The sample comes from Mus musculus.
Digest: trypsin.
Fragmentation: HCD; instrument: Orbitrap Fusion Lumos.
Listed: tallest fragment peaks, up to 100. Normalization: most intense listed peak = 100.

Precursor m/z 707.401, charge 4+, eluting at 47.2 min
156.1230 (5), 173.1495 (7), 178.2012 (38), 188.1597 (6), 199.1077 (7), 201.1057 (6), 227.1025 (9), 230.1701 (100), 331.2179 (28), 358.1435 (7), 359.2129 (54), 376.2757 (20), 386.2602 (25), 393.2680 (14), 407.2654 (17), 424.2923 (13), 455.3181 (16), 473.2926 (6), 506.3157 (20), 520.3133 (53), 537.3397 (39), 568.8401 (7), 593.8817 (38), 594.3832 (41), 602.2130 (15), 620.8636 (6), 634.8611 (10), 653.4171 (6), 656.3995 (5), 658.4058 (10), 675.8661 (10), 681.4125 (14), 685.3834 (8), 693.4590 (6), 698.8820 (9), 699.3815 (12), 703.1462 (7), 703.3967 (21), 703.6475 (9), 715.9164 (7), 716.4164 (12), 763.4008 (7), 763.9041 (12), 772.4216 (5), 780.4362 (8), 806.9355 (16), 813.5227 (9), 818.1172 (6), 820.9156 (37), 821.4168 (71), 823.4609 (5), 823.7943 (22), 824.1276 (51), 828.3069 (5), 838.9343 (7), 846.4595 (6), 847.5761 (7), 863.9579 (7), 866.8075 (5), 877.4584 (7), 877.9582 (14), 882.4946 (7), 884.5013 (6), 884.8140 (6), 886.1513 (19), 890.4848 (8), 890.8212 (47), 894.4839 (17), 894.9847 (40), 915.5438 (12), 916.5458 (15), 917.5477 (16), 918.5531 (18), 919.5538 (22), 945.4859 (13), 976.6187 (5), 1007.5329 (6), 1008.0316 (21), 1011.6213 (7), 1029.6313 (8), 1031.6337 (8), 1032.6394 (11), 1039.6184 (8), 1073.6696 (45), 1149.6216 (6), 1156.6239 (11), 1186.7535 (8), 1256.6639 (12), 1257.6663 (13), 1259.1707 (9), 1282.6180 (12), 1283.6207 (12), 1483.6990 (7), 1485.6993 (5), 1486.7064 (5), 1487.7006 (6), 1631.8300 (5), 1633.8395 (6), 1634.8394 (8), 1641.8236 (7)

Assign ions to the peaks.
230.1701 -> tag ion | 821.4168 -> b10++ isotope | 359.2129 -> b1+ | 520.3133 -> b5++ | 1073.6696 -> y5+ | 594.3832 -> y6++ isotope | 537.3397 -> y5++ | 593.8817 -> y6++ | 820.9156 -> b10++ | 331.2179 -> a1+ | 703.3967 -> p-NH3++++ isotope | 376.2757 -> y1+ | 407.2654 -> b3++ | 894.4839 -> y11++ | 602.2130 -> int(PMEED) | 681.4125 -> int(PK[TMT6plex]PE) | 877.9582 -> b11++ isotope | 424.2923 -> y3++ | 699.3815 -> b8++ isotope | 716.4164 -> y8++ isotope | 703.6475 -> p-NH3++++ 2nd isotope | 698.8820 -> b8++ | 813.5227 -> b3+ | 1186.7535 -> y6+ | 1039.6184 -> b5+ | 780.4362 -> y9++ | 358.1435 -> int(EPM) | 715.9164 -> y8++ | 703.1462 -> p-NH3++++ | 877.4584 -> b11++ | 847.5761 -> y3+ | 568.8401 -> b6++ | 1011.6213 -> a5+ | 763.4008 -> b9++ | 1007.5329 -> y13++ | 976.6187 -> y4+ | 823.4609 -> y15+++

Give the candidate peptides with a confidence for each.
[TMT6plex]-EPK[TMT6plex]PEPMEEDLPENK[TMT6plex]K[TMT6plex], probability 99%

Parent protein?
Stress-induced-phosphoprotein 1 (Stip1, Q60864), residues 208 to 223.